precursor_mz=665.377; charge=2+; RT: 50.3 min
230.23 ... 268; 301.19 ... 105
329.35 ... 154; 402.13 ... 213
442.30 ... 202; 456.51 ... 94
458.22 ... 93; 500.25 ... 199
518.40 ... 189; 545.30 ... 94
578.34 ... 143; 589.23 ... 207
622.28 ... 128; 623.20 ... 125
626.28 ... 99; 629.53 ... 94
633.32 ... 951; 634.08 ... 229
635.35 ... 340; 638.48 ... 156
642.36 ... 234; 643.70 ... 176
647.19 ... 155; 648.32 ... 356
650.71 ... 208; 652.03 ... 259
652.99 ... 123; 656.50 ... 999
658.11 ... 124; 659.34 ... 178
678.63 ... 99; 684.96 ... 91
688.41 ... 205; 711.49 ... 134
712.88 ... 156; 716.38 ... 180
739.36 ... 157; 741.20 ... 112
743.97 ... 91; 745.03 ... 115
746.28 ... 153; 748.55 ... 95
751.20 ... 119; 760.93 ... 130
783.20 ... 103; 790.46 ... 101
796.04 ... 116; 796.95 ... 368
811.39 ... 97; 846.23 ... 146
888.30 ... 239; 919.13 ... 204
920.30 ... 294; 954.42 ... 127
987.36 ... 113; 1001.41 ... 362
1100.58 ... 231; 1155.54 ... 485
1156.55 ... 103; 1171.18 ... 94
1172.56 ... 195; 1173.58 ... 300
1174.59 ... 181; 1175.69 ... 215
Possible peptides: {"(tmt)-VLFVHSGADR": "99%"}
Modified residues: a TMT 6/10/11-plex tag on the N-terminus
Intensity explained: 27%
Backbone bonds with an ion: 5 of 9
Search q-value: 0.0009
Source protein: Chondroitin sulfate proteoglycan 4 (CSPG4, Q6UVK1)
Location: 1091-1100
Residues the ladder does not order: H5-D9
Peak assignments: y6 at 642.36, y7 +V at 741.20, y8 +F at 888.30, y9 +L at 1001.41, b1 +(tmt)-V at 329.35, b2 +L at 442.30, b3 +F at 589.23, b4 +V at 688.41, b9 at 1155.54, a1 at 301.19, precursor-H2O^2 at 656.50, b9 13C at 1156.55

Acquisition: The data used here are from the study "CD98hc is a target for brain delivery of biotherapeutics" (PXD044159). Sampled organism(s): Homo sapiens. Protease used: trypsin. Run on Orbitrap Fusion, fragmented with CID. Fragment masses are of low resolution, good to about 0.5 m/z.